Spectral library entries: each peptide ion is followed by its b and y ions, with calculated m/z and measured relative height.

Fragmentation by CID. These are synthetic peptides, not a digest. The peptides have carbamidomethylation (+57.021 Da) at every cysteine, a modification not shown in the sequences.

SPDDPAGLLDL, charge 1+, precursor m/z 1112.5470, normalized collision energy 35
415.146 6 <b(4)>, 512.199 1 <b(5)>, 583.236 14 <b(6)>, 640.257 8 <b(7)>, 698.408 63 <y(7)>, 753.341 67 <b(8)>, 813.435 10 <y(8)>, 866.425 100 <b(9)>,
928.462 2 <y(9)>, 981.452 96 <b(10)>, 1025.515 2 <y(10)>

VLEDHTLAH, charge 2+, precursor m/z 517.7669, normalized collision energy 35
156.077 22 <y(1)>, 213.160 33 <b(2)>, 227.114 12 <y(2)>, 289.656 5 <y(5)^2+>, 340.198 7 <y(3)>, 342.202 5 <b(3)>, 347.169 6 <y(6)^2+>, 411.691 54 <y(7)^2+>,
441.246 20 <y(4)>, 457.229 11 <b(4)>, 468.233 100 <y(8)^2+>, 578.305 34 <y(5)>, 594.288 12 <b(5)>, 693.331 42 <y(6)>, 695.336 8 <b(6)>, 808.420 14 <b(7)>,
822.374 100 <y(7)>, 879.457 67 <b(8)>, 935.458 5 <y(8)>

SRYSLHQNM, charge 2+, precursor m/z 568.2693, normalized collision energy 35
244.140 4 <b(2)>, 264.101 7 <y(2)>, 372.693 9 <b(6)^2+>, 392.160 9 <y(3)>, 407.204 2 <b(3)>, 436.722 48 <b(7)^2+>, 446.703 1 <y(7)^2+>, 494.236 100 <b(4)>,
524.753 2 <y(8)^2+>, 529.219 16 <y(4)>, 607.320 22 <b(5)>, 642.303 2 <y(5)>, 729.335 2 <y(6)>, 744.379 52 <b(6)>, 872.437 18 <b(7)>, 892.398 5 <y(7)>

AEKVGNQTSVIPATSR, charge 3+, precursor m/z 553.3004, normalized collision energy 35
266.148 17 <y(5)^2+>, 322.690 6 <y(6)^2+>, 329.182 3 <b(3)>, 363.199 3 <y(3)>, 414.714 4 <b(8)^2+>, 428.250 1 <b(4)>, 434.236 4 <y(4)>, 458.230 6 <b(9)^2+>,
466.264 3 <y(9)^2+>, 485.272 3 <b(5)>, 507.764 20 <b(10)^2+>, 530.293 3 <y(10)^2+>, 531.289 100 <y(5)>, 564.306 19 <b(11)^2+>, 587.315 1 <y(11)^2+>, 599.315 1 <b(6)>,
644.373 17 <y(6)>, 648.351 1 <b(13)^2+>, 665.360 2 <y(13)^2+>, 698.875 2 <b(14)^2+>, 727.373 2 <b(7)>, 729.407 5 <y(14)^2+>, 743.441 7 <y(7)>, 828.421 2 <b(8)>,
830.473 6 <y(8)>, 915.453 2 <b(9)>, 1014.521 6 <b(10)>, 1127.605 6 <b(11)>